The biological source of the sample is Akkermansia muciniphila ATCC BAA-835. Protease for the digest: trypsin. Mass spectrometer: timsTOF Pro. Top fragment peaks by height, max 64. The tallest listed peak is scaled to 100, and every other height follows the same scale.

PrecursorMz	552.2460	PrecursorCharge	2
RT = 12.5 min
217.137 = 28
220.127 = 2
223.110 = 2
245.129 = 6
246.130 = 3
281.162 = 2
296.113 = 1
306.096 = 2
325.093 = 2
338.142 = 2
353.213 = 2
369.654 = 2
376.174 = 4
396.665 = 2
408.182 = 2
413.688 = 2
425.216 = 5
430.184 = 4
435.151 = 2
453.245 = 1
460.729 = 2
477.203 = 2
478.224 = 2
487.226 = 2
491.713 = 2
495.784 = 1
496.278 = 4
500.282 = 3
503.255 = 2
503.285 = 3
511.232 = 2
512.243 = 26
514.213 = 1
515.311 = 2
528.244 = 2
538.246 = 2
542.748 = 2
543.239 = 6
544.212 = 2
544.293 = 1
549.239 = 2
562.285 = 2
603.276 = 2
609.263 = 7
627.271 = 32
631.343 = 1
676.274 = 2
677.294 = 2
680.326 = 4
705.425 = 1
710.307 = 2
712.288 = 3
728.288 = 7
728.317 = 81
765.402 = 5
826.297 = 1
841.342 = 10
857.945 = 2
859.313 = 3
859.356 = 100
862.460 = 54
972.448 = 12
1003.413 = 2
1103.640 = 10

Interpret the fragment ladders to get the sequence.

Given a precursor m/z of 552.2460 and a charge of 2+, the neutral mass equals 1102.477 Da.

y series read C-terminus first; origin at water plus a proton (19.018):
y 425.216: +406.198 = a gap of unknown composition
y 512.243: +87.027 = S
y 627.271: +115.028 = D
y 728.317: +101.046 = T
y 859.356: +131.039 = M
y 972.448: +113.092 = L/I
Final y -> MH+: 131.04 = M

b series, N-terminal end first, starting from the mass of a proton (1.007):
b2 245.129: +244.122 = a mass that would fit F + P, or L/I + M
b3 376.174: +131.045 = M

Together the steps give MLMTDS<gap 406.198>, with each open stretch written as its mass. L = Leu or Ile.

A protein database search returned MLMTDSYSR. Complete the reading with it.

406.198: YSR, 406.196 by calculation
The peptide's calculated mass is 1102.479 Da.

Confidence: confident
Annotation: 217.137: a2; 245.129: b2; 376.174: b3; 408.182: y3-NH3; 425.216: y3; 430.184: y7++; 435.151: int MTDS; 512.243: y4; 543.239: prec-H2O++; 609.263: y5-H2O; 627.271: y5; 710.307: y6-H2O; 728.317: y6; 841.342: y7-H2O; 859.356: y7; 972.448: y8